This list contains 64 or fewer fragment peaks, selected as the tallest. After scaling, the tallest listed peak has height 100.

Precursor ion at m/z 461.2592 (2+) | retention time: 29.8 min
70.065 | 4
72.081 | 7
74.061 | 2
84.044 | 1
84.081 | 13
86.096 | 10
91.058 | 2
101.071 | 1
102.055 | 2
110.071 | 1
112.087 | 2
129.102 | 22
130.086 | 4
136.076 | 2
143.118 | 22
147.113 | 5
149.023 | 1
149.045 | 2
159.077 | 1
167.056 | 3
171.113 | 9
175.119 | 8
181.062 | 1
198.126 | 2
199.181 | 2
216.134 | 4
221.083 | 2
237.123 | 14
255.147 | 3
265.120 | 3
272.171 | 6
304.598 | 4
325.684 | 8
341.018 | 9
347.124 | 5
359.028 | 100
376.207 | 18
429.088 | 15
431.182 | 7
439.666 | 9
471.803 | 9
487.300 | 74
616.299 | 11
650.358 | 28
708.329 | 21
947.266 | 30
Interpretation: AVTYSKPR [0.80]
Measured neutral mass: 920.504 Da
Fragment matches:
70.065 | 4 = immonium P
72.081 | 7 = immonium V
74.061 | 2 = immonium T
84.044 | 1 = ?
84.081 | 13 = immonium K-NH3
86.096 | 10 = ?
91.058 | 2 = ?
101.071 | 1 = ?
102.055 | 2 = ?
110.071 | 1 = ?
112.087 | 2 = immonium R-NH3
129.102 | 22 = ?
130.086 | 4 = ?
136.076 | 2 = immonium Y
143.118 | 22 = a2
147.113 | 5 = ?
149.023 | 1 = ?
149.045 | 2 = ?
159.077 | 1 = ?
167.056 | 3 = ?
171.113 | 9 = b2
175.119 | 8 = y1
181.062 | 1 = ?
198.126 | 2 = ?
199.181 | 2 = ?
216.134 | 4 = ?
221.083 | 2 = ?
237.123 | 14 = ?
255.147 | 3 = y2-NH3
265.120 | 3 = ?
272.171 | 6 = y2
304.598 | 4 = ?
325.684 | 8 = b6++
341.018 | 9 = ?
347.124 | 5 = ?
359.028 | 100 = ?
376.207 | 18 = y6++
429.088 | 15 = ?
431.182 | 7 = ?
439.666 | 9 = ?
471.803 | 9 = ?
487.300 | 74 = y4
616.299 | 11 = ?
650.358 | 28 = b6
708.329 | 21 = ?
947.266 | 30 = ?

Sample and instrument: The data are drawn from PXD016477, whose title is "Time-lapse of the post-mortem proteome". Sample species: Mus musculus. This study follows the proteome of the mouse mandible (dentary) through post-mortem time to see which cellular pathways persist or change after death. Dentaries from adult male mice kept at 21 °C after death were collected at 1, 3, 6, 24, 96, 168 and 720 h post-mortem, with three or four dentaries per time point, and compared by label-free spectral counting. Peptides were generated by digestion with trypsin. The instrument used was Q Exactive.